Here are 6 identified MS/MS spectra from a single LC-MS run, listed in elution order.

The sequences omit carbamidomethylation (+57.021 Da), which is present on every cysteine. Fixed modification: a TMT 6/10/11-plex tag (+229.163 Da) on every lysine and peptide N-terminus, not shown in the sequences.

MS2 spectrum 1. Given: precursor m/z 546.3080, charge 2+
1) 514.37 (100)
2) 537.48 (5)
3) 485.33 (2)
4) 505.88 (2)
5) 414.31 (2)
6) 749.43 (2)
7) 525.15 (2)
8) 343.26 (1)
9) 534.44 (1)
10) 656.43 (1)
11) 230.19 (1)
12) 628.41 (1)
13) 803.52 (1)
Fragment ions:
b1 343.26
b2 414.31
precursor-H2O++ 537.48
b4 656.43
b5 803.52
Suggested sequence: LAEIM[+15.9949]NR
How sure: 90%
Other contenders: none
Modified residues: oxidation on M5
Precursor mass error: +0.6 ppm
Share of listed intensity explained: 9%

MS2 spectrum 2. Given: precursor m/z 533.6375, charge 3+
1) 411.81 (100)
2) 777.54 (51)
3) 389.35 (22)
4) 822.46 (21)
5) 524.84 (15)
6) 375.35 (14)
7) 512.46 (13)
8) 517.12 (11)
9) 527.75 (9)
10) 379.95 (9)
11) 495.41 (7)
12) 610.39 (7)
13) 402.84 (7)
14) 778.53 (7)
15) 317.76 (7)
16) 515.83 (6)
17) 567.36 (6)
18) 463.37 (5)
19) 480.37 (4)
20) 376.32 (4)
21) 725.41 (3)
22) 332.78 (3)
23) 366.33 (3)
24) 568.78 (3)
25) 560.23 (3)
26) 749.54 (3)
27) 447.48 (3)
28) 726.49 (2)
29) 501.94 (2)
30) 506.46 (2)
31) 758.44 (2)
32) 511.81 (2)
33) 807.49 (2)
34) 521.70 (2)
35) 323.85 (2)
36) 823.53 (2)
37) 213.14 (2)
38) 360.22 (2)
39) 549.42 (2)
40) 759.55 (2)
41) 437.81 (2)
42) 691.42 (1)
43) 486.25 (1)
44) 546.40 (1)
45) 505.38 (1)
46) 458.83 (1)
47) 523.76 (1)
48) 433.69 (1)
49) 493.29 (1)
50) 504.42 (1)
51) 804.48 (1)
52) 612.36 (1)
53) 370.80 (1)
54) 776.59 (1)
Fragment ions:
b4++ 332.78
b5++ 389.35
y5++ 411.81
y2 463.37
b2 480.37
b7++ 495.41
y7++ 517.12
precursor-H2O+++ 527.75
b3 567.36
b8++ 568.78
y3 610.39
y4 725.41
b5 777.54
b5 M+1 778.53
y5 822.46
y5 M+1 823.53
Suggested sequence: IHSPIPDM[+15.9949]SK
How sure: 99%
Other contenders: none
Modified residues: oxidation on M8
Precursor mass error: +0.2 ppm
Share of listed intensity explained: 67%

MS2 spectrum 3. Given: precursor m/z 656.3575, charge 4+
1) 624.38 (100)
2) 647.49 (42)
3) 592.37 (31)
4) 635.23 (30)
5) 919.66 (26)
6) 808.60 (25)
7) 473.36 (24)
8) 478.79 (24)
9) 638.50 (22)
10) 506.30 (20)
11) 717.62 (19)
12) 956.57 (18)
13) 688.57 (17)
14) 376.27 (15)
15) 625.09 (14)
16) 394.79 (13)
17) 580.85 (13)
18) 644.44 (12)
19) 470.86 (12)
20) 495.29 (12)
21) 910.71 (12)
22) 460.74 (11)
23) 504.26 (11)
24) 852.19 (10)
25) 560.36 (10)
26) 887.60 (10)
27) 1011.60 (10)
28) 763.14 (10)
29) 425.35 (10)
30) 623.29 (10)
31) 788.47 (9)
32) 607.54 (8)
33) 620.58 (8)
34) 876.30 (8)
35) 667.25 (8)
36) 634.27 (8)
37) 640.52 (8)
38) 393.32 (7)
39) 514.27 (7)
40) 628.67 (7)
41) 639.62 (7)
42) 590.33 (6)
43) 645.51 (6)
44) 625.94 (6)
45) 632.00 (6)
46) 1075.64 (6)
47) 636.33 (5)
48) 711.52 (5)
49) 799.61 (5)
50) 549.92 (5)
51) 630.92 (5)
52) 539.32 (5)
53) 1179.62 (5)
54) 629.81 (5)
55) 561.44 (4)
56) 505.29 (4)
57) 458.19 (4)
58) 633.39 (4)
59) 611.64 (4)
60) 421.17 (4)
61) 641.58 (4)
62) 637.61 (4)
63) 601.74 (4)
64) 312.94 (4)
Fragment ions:
y1 376.27
y5++ 393.32
b6++ 425.35
b7++ 460.74
y2 473.36
b3 495.29
b8++ 504.26
y8++ 549.92
y3 560.36
y3 M+1 561.44
y15+++ 592.37
b4 624.38
y4 or b18+++ 688.57
b19+++ 717.62
b13++ 763.14
y13-H2O++ 799.61
y13++ 808.60
y14++ 852.19
b15++ 876.30
y15++ 887.60
b16-H2O++ 910.71
b16++ 919.66
b19++ 1075.64
Suggested sequence: HGAEPQASPAVHLPESPQSPK
How sure: 99%
Other contenders: none
Modified residues: only the fixed ones
Precursor mass error: +1.6 ppm
Share of listed intensity explained: 49%

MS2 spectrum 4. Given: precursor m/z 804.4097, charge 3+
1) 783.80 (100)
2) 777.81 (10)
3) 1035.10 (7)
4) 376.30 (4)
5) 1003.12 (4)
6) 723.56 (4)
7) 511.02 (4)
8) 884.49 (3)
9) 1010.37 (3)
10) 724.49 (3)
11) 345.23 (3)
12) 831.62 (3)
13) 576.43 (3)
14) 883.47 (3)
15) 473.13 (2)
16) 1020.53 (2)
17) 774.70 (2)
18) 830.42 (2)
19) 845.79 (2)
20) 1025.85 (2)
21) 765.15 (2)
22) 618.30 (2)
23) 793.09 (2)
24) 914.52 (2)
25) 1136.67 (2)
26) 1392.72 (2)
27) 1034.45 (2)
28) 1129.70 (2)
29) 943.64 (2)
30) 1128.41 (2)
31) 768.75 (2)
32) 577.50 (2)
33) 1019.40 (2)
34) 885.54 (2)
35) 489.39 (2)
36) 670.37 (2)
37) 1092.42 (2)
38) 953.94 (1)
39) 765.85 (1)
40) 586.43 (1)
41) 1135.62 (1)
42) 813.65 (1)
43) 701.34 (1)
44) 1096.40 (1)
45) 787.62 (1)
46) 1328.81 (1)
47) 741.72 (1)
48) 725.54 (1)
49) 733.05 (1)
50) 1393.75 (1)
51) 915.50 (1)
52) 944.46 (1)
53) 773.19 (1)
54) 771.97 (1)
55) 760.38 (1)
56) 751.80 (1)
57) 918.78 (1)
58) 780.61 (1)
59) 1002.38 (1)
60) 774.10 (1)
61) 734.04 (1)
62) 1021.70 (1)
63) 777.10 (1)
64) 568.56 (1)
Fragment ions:
b1 345.23
y1 376.30
y6++ 511.02
y3 576.43
y4 723.56
y5 883.47
y6 1020.53
y6 M+1 1021.70
Suggested sequence: DPSGPFLM[+15.9949]SVDHCFSIK
How sure: 99%
Other contenders: none
Modified residues: oxidation on M8
Precursor mass error: +0.2 ppm
Share of listed intensity explained: 10%

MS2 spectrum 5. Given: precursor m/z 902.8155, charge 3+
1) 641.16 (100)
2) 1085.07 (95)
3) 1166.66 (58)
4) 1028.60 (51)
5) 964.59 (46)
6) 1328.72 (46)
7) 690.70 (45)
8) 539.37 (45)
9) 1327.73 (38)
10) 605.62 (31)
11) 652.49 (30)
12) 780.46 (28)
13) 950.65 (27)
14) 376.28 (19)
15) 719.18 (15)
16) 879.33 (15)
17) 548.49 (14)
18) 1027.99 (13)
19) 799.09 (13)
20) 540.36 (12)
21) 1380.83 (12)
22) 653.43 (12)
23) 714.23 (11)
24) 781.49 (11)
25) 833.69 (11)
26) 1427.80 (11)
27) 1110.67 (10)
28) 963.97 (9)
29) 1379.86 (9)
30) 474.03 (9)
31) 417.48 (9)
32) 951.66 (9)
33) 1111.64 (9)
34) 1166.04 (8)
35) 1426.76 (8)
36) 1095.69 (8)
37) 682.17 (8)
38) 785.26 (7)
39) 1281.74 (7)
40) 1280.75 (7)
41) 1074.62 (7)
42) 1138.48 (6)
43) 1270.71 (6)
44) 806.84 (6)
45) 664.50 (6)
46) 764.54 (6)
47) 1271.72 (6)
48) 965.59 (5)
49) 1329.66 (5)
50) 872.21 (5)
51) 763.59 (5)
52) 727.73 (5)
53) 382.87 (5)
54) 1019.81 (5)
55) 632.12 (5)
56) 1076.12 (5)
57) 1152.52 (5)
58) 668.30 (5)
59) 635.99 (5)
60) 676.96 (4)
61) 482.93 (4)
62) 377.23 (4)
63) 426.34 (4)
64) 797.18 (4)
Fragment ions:
y1 376.28
y1 M+1 377.23
b5++ 382.87
b6++ 426.34
b7++ 482.93
y2 539.37
y2 M+1 540.36
b8++ 548.49
b9++ 605.62
y8++ 635.99
b10++ 641.16
y3 652.49
y3 M+1 653.43
y9++ 664.50
b11++ 690.70
y10++ 714.23
b12++ 719.18
b5 764.54
y4 780.46
y4 M+1 781.49
b13++ 799.09
y13++ 872.21
b14++ 879.33
y6 950.65
y6 M+1 951.66
b16++ 963.97
b7 964.59
b7 M+1 965.59
b17++ 1027.99
b8 1095.69
y7 1110.67
y7 M+1 1111.64
b19++ 1166.04
y8 1270.71
y8 M+1 1271.72
b10 1280.75
b10 M+1 1281.74
y9 1327.73
b11 1379.86
y10 1426.76
Suggested sequence: VIHNASIMNAVGCCGLQLYK
How sure: 99%
Other contenders: none
Modified residues: only the fixed ones
Precursor mass error: +0.9 ppm
Share of listed intensity explained: 63%

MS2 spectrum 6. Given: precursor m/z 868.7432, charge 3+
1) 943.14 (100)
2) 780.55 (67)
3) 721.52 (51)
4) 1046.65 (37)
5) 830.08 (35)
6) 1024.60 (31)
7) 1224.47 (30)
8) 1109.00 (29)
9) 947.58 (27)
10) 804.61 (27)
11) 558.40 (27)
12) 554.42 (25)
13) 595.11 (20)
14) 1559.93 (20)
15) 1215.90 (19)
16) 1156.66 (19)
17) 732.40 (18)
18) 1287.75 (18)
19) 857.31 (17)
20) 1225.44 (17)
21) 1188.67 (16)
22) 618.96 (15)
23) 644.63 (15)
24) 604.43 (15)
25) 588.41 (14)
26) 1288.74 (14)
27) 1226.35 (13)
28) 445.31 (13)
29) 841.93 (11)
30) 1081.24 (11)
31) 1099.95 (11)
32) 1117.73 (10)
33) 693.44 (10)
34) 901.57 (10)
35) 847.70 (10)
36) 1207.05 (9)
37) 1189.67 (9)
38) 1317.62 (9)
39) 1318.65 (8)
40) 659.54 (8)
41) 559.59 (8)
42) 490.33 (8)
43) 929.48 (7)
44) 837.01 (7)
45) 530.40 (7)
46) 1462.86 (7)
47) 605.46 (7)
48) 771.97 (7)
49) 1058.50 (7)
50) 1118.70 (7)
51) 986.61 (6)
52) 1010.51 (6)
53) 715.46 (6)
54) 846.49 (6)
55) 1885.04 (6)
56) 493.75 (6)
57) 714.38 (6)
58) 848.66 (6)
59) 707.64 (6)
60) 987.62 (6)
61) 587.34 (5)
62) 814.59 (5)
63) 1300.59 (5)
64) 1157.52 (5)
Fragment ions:
y4 490.33
y5-NH3 587.34
b4 588.41
b10++ 595.11
y5 604.43
y5 M+1 605.46
b11++ 644.63
y10++ 659.54
y6-H2O 714.38
y6 732.40
b6 814.59
y7-NH3 846.49
a7 901.57
b7 929.48
b8 986.61
y8 1010.51
b9 1117.73
b9 M+1 1118.70
b10 1188.67
b10 M+1 1189.67
b20++ 1215.90
b11 1287.75
b11 M+1 1288.74
y10-NH3 1300.59
y10 1317.62
y10 M+1 1318.65
Suggested sequence: SLGTPEDGMAVCM[+15.9949]FMQNTLTR
How sure: 98%
Other contenders: none
Modified residues: oxidation on M13
Precursor mass error: +0.9 ppm
Share of listed intensity explained: 27%

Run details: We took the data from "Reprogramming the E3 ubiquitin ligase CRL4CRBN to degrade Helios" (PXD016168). Organism(s): Homo sapiens. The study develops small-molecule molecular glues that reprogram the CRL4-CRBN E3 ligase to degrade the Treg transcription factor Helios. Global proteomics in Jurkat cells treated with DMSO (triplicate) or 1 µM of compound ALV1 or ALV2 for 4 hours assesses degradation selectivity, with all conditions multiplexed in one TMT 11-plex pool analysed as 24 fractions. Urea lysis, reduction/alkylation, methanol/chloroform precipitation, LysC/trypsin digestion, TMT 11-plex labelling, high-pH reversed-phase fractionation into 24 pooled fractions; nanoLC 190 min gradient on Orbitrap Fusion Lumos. enzyme=trypsin. Mass spectrometer Orbitrap Fusion Lumos, fragmentation CID. Expect fragment mass errors of up to 0.5 m/z.